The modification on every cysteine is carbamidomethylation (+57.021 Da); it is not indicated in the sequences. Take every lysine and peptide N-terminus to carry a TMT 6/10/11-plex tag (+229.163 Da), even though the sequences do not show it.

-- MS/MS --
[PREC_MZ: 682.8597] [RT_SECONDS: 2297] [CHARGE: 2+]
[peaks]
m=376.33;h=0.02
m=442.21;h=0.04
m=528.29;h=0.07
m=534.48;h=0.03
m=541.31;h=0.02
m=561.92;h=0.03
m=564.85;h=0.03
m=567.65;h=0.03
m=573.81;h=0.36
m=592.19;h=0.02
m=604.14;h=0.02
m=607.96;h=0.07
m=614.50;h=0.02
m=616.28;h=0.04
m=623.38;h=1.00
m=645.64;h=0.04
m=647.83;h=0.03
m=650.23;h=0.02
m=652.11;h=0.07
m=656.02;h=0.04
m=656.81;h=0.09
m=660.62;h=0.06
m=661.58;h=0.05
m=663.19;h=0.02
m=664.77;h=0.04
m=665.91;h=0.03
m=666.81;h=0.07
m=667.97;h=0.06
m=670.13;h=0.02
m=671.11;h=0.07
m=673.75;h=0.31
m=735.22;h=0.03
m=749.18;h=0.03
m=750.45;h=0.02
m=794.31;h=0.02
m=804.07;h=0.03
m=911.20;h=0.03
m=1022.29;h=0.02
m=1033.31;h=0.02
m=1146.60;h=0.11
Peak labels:
652.11: y5
749.18: y6 +P
442.21: b2 +LV
616.28: b4 +SS
1033.31: b7 +PCC
1146.60: b8 +I
673.75: p-18(2+)
Rank 1: LVSSPCCIVT - fairly high, 90%
Mods: only the fixed ones
Bond coverage: 5 of 9
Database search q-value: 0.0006
Precursor neutral mass: 1363.705 Da

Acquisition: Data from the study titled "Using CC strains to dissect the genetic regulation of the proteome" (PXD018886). organism=Mus musculus. The sample: material: liver; strain: Collaborative Cross inbred strains (mixed); mixed: 10 Collaborative Cross mice of both sexes plus pooled reference channel. Peptides were produced with trypsin as the protease. Run on Orbitrap Fusion Lumos, fragmented with CID. The fragment scans are low resolution (about ±0.5 m/z).